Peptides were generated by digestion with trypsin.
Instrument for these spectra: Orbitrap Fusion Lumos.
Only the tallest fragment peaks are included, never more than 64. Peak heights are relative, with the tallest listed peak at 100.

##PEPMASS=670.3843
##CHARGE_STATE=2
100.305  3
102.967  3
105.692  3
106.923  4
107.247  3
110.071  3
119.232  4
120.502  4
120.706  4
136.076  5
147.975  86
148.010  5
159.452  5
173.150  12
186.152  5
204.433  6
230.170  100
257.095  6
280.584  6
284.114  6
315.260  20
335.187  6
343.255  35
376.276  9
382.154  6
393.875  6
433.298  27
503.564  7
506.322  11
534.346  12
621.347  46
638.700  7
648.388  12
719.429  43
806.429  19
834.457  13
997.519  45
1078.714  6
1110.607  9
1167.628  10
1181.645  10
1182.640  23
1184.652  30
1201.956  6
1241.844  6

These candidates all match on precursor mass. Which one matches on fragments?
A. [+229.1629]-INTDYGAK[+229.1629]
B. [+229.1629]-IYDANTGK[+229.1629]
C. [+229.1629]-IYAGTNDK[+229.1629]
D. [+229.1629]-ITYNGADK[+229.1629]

B. The b and y ions that match come to 3 for A, 11 for B, 5 for C and 3 for D.

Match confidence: 99%
Annotation: y(1) = 376.276, y(2) = 433.298, y(3) = 534.346, y(4) = 648.388, y(5) = 719.429, y(6) = 834.457, y(7) = 997.519, b(1) = 343.255, b(2) = 506.322, b(3) = 621.347, b(5) = 806.429, a(1) = 315.260, imm(Y) = 136.076, intact tag = 230.170